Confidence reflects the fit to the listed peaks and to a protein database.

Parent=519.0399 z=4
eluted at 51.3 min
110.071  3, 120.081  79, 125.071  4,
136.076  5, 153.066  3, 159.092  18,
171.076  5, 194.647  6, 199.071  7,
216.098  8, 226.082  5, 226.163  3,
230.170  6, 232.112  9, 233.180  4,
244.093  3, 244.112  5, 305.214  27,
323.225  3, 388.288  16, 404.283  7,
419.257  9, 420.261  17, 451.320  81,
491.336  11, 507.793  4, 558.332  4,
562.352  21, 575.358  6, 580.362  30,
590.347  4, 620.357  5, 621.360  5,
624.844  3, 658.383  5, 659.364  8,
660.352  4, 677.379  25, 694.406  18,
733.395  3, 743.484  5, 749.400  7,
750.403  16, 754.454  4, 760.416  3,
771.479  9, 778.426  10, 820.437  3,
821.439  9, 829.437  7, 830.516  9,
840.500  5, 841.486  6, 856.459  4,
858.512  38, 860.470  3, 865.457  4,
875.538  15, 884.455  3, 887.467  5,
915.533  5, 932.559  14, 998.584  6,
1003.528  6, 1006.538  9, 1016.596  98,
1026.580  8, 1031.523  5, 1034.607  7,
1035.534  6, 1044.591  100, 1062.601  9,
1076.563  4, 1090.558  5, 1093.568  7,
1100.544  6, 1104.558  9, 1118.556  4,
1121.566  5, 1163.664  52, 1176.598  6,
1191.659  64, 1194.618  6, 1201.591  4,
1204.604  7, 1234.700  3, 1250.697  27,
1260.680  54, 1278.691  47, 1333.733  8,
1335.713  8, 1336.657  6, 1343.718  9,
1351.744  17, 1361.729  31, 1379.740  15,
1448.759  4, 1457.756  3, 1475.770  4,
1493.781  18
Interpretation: [+304.2071]-NRPVSWFSTNEK[+304.2071] 0.99
Mods: a TMTpro tag on the N-terminus and a TMTpro tag on K12
Intensity explained: 71%
Observed mass: 2072.130 Da
Ions assigned:
* 120.081 = imm. F
* 159.092 = imm. W
* 216.098 = int TN
* 226.082 = int NE-H2O
* 226.163 = y1++
* 244.093 = int NE
* 305.214 = cleaved tag
* 419.257 = b1
* 451.320 = y1
* 558.332 = b2-NH3
* 562.352 = y2-H2O
* 575.358 = b2
* 580.362 = y2
* 677.379 = y3-NH3
* 694.406 = y3
* 743.484 = a4
* 754.454 = b4-NH3
* 771.479 = b4
* 778.426 = y4-NH3
* 830.516 = a5
* 840.500 = b5-H2O
* 841.486 = b5-NH3
* 858.512 = b5
* 865.457 = y5-NH3
* 1016.596 = a6
* 1026.580 = b6-H2O
* 1044.591 = b6
* 1163.664 = a7
* 1191.659 = b7
* 1250.697 = a8
* 1260.680 = b8-H2O
* 1278.691 = b8
* 1351.744 = a9
* 1361.729 = b9-H2O
* 1379.740 = b9
* 1475.770 = b10-H2O
* 1493.781 = b10

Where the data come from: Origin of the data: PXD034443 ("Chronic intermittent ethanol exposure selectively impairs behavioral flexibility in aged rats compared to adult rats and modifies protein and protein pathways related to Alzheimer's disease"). The sample was sourced from Rattus norvegicus. Conditions of this sample: material: hippocampus; time: aged (70 weeks old at start); tmt mix: ethanol gavage and water gavage rats; fraction: 13. The proteins had been digested by trypsin. The peptides were measured on Q Exactive HF.